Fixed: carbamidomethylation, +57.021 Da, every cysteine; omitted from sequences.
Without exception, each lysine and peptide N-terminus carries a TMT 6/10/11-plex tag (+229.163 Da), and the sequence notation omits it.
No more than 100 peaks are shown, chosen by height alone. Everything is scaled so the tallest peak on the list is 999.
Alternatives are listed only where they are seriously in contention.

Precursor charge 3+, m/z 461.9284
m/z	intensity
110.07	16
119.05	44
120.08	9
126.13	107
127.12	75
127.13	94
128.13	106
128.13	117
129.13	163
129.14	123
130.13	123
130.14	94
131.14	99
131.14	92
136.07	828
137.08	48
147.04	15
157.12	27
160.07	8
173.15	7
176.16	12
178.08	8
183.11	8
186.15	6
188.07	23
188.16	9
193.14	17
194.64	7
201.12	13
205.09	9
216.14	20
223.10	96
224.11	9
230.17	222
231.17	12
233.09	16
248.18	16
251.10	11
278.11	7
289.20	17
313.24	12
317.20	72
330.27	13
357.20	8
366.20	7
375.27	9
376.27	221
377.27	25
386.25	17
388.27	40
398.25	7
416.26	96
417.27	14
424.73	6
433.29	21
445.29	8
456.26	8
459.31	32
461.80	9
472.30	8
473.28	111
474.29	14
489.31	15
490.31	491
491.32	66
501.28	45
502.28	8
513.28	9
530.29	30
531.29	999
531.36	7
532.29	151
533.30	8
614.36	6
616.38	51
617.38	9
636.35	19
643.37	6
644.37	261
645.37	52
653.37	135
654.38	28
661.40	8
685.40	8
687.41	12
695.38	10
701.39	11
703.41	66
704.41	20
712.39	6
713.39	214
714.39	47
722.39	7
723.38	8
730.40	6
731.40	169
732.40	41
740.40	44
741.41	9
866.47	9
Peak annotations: 126.13 (reporter), 127.12 (reporter), 127.13 (reporter), 128.13 (reporter), 128.13 (reporter), 129.13 (reporter), 129.14 (reporter), 130.13 (reporter), 130.14 (reporter), 131.14 (reporter), 131.14 (reporter), 136.07 (immonium Y), 137.08 (immonium Y 13C), 183.11 (int(LS-18)), 201.12 (int(LS)), 223.10 (int(SY-28)), 224.11 (int(SY-28) 13C), 230.17 (tag ion), 231.17 (tag ion 13C), 233.09 (int(SY-18)), 251.10 (int(SY)), 278.11 (int(YN)), 289.20 (a1), 317.20 (b1), 376.27 (y1), 377.27 (y1 13C), 388.27 (a2), 398.25 (b2-18), 416.26 (b2), 417.27 (b2 13C), 472.30 (y2-18), 473.28 (y2-17), 474.29 (y2-17 13C), 490.31 (y2), 491.32 (y2 13C), 513.28 (b3-18), 531.29 (b3), 532.29 (b3 13C), 533.30 (b3 13C2), 616.38 (a4), 617.38 (a4 13C), 636.35 (y3-17), 644.37 (b4), 645.37 (b4 13C), 653.37 (y3), 654.38 (y3 13C), 703.41 (a5), 704.41 (a5 13C), 713.39 (b5-18), 714.39 (b5-18 13C), 722.39 (y4-18), 723.38 (y4-17), 731.40 (b5), 732.40 (b5 13C), 740.40 (y4), 741.41 (y4 13C)
Rank 1: SVDLSYNK
Certainty: almost certain
Other possibilities: none
Formula: C56[13C]8H104N12[15N]2O19; Monoisotopic mass: 1382.7811 Da; Error: -12.8 ppm; Protein: Leucine-rich repeat transmembrane neuronal protein 1 (Lrrtm1, Q8K377); Protein's organism: Mus musculus; Order not fixed by the main ion series: none

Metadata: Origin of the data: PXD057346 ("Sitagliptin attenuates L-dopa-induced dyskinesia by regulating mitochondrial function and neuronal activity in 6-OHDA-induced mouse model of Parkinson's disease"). The sample was obtained from Mus musculus. Recorded for this sample: run type: fraction series; material: striatum; mixed conditions: vehicle + L-dopa and sitagliptin + L-dopa; fraction: fraction 01. The digestion used trypsin. Fragment spectra were generated by HCD and measured on Orbitrap Exploris 240.